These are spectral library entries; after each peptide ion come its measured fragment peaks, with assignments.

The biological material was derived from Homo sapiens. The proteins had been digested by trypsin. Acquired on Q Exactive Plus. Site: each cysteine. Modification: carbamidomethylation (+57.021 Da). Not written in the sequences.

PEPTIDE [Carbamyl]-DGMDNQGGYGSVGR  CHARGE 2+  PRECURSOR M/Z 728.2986
126.055 86
129.102 98
136.065 91
138.055 158
152.056 277
159.039 21 b1
161.074 54
173.055 70
175.118 157 y1
186.075 42
189.072 75
204.086 101
216.061 152 b2
232.140 256 y2
253.092 186
254.129 44
271.103 65
304.096 86 int. GMD
329.091 82 b3-H2O
331.206 99 y3
347.099 28 b3
418.242 90 y4
475.262 367 y5
620.825 80
629.830 247
638.327 194 y6
695.345 348 y7
752.365 999 y8
863.398 168 y9-NH3
880.423 197 y9
931.462 132
939.970 575
994.463 196 y10
1092.469 146 y11-NH3
1109.493 248 y11
ID confidence: 85%

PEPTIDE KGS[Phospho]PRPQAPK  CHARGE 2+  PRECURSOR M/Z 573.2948
129.102 255 y1-H2O
147.112 75 y1
169.097 17 b2-NH3
175.119 21
181.062 15
186.124 73 b2
187.071 14
198.087 22
203.068 11
216.132 14
217.063 13
226.153 76 y2-H2O
228.077 40
234.145 44
237.134 12
240.134 14
244.165 170 y2
245.059 20
255.144 84 b3-H3PO4
262.086 12
267.109 18
272.172 52
306.048 16
315.202 37 y3
331.197 46
400.218 43
431.748 67 y8-H3PO4++
460.259 97 y9-H3PO4++
476.278 97
515.794 65
524.306 999 precursor-H3PO4++
533.310 89
540.313 46 y5
615.322 58
716.364 50
785.391 94
793.469 196 y7
804.450 120 b8-H3PO4
ID confidence: 99%